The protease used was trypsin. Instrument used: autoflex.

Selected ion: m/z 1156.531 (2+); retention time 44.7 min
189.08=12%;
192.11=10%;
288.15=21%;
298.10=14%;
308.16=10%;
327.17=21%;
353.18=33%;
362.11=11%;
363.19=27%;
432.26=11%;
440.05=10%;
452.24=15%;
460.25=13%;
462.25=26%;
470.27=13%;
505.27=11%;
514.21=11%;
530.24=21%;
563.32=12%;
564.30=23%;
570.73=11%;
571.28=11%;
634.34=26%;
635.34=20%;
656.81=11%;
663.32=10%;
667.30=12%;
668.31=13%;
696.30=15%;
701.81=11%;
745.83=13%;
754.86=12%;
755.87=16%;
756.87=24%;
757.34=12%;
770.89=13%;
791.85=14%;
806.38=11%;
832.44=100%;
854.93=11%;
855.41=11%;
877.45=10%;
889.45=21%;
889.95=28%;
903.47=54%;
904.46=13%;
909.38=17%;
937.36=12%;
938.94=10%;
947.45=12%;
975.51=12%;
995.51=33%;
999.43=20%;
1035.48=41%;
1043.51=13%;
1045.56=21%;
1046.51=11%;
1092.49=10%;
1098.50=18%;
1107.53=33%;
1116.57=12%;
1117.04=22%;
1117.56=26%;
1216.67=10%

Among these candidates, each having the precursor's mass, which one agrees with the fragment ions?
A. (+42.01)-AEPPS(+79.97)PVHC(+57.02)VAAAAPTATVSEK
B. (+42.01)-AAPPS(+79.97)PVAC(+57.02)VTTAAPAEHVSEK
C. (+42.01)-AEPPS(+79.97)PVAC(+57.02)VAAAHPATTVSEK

Choose A, (+42.01)-AEPPS(+79.97)PVHC(+57.02)VAAAAPTATVSEK.

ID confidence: 99%
Peak identities:
y3: 363.19
y4: 462.25
y6: 634.34
y8: 832.44
y9: 903.47
y11: 1045.56
y12: 1116.57
y15^2: 756.87
y17^2: 854.93
y20^2: 1035.48
b8: 937.36
y18-98^2: 889.45
b9-98: 999.43
b10-98: 1098.50
b13-18^2: 696.30
a8: 909.38
parent-98^2: 1107.53
y18-98^2 M+1: 889.95